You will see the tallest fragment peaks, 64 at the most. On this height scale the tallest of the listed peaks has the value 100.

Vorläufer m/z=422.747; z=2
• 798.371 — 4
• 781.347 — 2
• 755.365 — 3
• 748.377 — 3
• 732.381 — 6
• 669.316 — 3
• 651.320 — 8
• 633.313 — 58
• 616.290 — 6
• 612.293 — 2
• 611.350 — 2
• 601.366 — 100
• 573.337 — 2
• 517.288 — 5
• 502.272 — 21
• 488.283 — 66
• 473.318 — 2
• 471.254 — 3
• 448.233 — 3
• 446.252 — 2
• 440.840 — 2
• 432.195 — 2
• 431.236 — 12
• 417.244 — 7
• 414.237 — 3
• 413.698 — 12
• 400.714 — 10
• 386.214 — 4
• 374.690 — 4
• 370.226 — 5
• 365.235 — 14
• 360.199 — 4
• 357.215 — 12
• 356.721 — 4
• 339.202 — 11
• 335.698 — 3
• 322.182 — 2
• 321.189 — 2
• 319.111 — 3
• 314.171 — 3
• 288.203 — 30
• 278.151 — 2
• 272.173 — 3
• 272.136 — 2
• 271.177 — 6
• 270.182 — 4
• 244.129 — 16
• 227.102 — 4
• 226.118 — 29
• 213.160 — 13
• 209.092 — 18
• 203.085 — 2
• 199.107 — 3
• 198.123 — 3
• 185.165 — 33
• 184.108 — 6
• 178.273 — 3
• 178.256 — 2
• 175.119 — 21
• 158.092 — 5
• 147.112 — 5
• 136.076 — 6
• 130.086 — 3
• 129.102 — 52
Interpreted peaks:
- y1 +R, 175.119
- y2 +L, 288.203
- y3 +E, 417.244
- y4 +A, 488.283
- y5 +L, 601.366
- y6²⁺ +K, 365.235
- b2 +DK, 244.129
- b3 +L, 357.215
- y1-NH3, 158.092
- y2-NH3, 271.177
- y4-NH3, 471.254
- y6-NH3²⁺, 356.721
- b2-H2O, 226.118
- b2-NH3, 227.102
- b3-H2O, 339.202
- parent-NH3²⁺, 414.237
- internal LAE, 314.171
Candidates:
1. DKLAELR: 99%
Modified residues: none
Molecular formula: C36H65N11O12
Monoisotopic mass: 843.4814 Da
Matched intensity: 48%
Bonds covered: 6 of 6
Organism: Mus musculus
Neutral mass: 843.479 Da
Order not shown by the fragments: none
Probably co-isolated: LVMAAANR [z=2] - b2 213.160, y3 360.199, y4 431.236, y5 502.272, y6 633.313, y7 732.381

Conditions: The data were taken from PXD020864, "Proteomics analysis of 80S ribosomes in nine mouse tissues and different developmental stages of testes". The origin of the sample is Mus musculus. Sample conditions: material: testis; time: adult; extract: 80S ribosome (monosome) proteins. Protein digestion was performed with trypsin. Instrument: Orbitrap Fusion Lumos; fragmentation: HCD.